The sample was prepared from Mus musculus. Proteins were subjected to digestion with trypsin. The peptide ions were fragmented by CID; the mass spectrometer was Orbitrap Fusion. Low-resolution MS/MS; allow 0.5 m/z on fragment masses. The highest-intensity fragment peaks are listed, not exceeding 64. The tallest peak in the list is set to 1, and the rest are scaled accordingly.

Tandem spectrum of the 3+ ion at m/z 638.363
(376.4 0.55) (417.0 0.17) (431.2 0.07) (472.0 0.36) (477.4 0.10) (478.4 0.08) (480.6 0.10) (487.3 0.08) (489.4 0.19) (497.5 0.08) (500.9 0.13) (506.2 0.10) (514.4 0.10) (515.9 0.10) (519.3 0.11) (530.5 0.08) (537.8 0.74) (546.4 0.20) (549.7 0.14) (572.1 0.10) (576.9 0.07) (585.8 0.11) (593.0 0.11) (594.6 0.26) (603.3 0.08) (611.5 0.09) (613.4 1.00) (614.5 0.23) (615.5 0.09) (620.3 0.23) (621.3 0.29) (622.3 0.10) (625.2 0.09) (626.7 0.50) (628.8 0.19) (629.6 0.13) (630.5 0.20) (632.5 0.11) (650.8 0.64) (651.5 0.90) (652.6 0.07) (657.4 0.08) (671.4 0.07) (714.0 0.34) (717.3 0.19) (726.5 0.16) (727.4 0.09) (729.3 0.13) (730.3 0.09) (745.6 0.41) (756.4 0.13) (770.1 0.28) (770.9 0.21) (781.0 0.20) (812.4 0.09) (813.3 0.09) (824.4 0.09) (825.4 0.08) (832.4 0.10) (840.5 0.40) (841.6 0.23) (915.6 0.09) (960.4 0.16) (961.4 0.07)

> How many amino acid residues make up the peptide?
16 residues in total.

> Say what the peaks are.
613.4 -> y5+; 726.5 -> y6+ +L; 840.5 -> y7+ +N; 477.4 -> y8++ +I; 593.0 -> y11++ +SSG; 519.3 -> b3+ +(tmt)-AM(ox)A; 729.3 -> b5+ +PL; 960.4 -> b8+ +SSG; 537.8 -> b9++ +I; 594.6 -> b10++ +N; 650.8 -> b11++ +L; 812.4 -> b14++ +PLL; 431.2 -> b2-NH3+; 472.0 -> b8-H2O++; 614.5 -> y5+ M+1; 727.4 -> y6+ M+1; 841.6 -> y7+ M+1; 961.4 -> b8+ M+1

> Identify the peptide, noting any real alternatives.
1. (tmt)-AM(ox)APLSSGINLPLLDR	confident, 99%

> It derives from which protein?
Ephrin type-B receptor 2 (Ephb2, P54763), residues 892 to 907.

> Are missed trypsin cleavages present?
None.

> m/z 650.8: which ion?
The peak at m/z 650.8 is the ion b11++, which here means the first 11 residues (AMAPLSSGINL), charge 2+.

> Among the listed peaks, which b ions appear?
b3, b5, b8, b9, b10, b11 and b14.